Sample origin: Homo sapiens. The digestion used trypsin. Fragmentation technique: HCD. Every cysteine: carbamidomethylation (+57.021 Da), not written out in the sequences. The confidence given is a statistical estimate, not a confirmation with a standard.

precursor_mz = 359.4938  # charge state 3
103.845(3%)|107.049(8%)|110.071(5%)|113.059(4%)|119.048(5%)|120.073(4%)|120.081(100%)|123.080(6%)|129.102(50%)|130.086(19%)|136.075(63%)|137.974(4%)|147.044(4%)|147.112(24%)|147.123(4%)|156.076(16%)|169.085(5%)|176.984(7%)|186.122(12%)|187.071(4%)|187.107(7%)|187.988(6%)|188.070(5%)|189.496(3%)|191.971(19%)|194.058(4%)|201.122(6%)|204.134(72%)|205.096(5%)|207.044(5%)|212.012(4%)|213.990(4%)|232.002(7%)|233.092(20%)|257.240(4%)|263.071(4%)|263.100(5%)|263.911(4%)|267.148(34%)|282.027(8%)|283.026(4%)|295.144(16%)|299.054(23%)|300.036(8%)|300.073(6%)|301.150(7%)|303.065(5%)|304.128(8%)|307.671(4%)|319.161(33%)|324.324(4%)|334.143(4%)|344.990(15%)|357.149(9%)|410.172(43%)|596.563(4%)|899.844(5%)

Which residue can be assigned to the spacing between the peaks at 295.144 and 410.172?
The match is aspartate (D): gap 115.028, residue mass 115.027.

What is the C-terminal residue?
Lysine, written K.

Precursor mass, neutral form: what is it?
First m/z − 1.00728, then × 3: 1075.460 Da.

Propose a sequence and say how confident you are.
- FFDANYDGK	0.99

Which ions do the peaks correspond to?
{"imm. F": 120.081, "y2+": 204.134, "imm. Y": 136.075, "y1-H2O+": 129.102, "b3+": 410.172, "a2+": 267.148, "y3+": 319.161, "y1+": 147.112, "y1-NH3+": 130.086, "b2+": 295.144, "y2-H2O+": 186.122, "y3-H2O+": 301.150, "y2-NH3+": 187.107, "int. DA": 187.071}

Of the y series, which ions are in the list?
y1, y2 and y3.

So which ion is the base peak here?
m/z: 120.081 | Ion: imm. F | Description: the immonium ion of phenylalanine

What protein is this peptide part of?
Microtubule-associated protein RP/EB family member 1 (MAPRE1, Q15691), residues 114 to 122 (shared; other genes: 1).